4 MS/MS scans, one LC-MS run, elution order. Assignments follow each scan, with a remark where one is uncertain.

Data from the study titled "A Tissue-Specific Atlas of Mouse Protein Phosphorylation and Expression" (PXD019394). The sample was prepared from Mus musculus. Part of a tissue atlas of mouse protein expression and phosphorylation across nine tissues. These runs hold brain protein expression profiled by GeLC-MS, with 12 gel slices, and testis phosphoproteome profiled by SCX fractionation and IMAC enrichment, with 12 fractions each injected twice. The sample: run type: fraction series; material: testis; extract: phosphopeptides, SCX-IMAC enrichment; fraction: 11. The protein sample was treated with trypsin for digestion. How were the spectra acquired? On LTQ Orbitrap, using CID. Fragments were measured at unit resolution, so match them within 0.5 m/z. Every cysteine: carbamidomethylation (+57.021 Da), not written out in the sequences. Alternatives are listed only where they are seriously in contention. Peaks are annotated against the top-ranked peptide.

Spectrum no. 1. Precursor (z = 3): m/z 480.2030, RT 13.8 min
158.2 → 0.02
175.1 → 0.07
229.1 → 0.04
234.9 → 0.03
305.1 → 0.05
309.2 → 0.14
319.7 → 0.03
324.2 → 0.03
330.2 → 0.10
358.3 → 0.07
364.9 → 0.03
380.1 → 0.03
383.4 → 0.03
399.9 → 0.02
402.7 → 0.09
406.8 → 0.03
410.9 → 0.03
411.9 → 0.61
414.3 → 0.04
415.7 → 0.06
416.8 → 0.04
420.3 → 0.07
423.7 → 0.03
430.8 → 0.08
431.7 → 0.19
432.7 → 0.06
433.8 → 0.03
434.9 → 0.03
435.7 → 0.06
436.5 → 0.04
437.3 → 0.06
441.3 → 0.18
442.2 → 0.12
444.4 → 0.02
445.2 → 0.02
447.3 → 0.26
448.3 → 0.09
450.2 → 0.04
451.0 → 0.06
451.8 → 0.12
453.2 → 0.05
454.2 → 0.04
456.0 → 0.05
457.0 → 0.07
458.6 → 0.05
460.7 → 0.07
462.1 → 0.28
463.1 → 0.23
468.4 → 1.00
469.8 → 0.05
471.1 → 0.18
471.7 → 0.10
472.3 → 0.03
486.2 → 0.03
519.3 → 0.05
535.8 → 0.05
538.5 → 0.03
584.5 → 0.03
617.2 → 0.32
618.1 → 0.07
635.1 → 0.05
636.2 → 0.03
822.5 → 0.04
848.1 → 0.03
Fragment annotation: 175.1 y1 +R | 450.2 y4 +STS | 822.5 y8 | 411.9 y8 2+ | 447.3 y9 2+ +A | 305.1 b2 +S(+79.97)H | 617.2 b6 | 451.8 b9 2+ +PST | 402.7 b9-H3PO4 2+ or y8-H2O 2+ | 618.1 b6 13C
Matches:
* S(+79.97)HGSPAPSTSSTSR, probability 0.70
* SHGS(+79.97)PAPSTSSTSR, probability 0.20

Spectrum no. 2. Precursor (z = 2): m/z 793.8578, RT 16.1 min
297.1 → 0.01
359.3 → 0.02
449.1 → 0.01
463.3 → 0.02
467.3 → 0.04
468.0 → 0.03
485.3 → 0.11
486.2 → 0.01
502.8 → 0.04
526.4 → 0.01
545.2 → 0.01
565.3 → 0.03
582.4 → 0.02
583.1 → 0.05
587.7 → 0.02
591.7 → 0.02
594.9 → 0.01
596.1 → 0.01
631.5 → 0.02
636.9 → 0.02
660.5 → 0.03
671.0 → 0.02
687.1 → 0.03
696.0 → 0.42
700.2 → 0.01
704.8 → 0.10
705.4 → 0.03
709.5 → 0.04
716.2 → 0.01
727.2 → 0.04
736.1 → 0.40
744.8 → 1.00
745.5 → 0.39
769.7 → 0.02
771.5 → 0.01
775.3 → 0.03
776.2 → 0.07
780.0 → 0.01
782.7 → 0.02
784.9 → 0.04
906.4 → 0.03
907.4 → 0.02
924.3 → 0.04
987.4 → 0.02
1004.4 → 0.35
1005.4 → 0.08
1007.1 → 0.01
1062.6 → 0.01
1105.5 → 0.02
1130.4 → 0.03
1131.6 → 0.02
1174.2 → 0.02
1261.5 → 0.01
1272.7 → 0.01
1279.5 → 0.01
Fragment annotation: 1004.4 y8 | 502.8 y8 2+ | 636.9 y10 2+ +S(+79.97)T | 583.1 b5 | 467.3 b8 2+ +PPR | 906.4 y8-H3PO4 | 1261.5 y11-H3PO4 | 485.3 b5-H3PO4 | 565.3 b5-H2O | 582.4 b6-H3PO4 | 1130.4 b10-H3PO4 | 744.8 p-H3PO4 2+ | 784.9 p-H2O 2+ | 486.2 b5-H3PO4 13C | 1005.4 y8 13C | 1131.6 b10-H3PO4 13C
Matches:
* VKSS(+79.97)TPPRQS(+79.97)PSR, probability 0.55
* VKSST(+79.97)PPRQS(+79.97)PSR, probability 0.35
* VKS(+79.97)STPPRQS(+79.97)PSR, probability 0.05

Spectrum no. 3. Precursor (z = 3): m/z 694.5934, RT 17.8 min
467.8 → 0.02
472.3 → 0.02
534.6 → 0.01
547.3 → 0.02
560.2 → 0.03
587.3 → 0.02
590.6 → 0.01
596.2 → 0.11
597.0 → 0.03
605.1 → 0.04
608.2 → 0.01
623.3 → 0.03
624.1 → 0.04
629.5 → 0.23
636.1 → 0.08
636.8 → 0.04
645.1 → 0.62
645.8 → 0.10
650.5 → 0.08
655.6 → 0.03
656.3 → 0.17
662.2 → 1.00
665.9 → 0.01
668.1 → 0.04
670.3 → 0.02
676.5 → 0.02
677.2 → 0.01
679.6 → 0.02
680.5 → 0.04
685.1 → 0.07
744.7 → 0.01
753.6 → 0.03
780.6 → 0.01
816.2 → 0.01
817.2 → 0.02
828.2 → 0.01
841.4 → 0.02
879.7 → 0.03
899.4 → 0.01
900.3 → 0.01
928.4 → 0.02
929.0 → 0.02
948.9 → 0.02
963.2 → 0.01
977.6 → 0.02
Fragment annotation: nothing assigned
Matches: unassigned

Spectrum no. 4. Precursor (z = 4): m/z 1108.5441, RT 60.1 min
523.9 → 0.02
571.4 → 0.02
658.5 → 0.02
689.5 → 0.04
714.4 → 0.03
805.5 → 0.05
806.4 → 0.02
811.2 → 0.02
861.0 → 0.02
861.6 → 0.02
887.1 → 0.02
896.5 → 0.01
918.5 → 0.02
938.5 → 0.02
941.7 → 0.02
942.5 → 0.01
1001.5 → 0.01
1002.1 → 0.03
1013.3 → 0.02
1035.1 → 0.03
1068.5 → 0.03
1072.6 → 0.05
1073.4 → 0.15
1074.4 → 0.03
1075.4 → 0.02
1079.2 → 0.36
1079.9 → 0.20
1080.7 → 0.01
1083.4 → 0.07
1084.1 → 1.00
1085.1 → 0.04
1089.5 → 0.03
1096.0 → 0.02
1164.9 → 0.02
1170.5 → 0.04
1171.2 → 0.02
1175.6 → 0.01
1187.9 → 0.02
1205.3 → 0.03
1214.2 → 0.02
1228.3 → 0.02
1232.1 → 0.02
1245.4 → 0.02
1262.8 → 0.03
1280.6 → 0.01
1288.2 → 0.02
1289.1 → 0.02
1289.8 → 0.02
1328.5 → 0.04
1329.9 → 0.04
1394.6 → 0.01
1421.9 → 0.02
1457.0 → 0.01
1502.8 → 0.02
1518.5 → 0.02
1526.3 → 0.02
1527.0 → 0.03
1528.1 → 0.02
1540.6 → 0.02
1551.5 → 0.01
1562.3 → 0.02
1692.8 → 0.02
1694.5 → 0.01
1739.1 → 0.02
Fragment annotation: nothing assigned
Matches: unidentified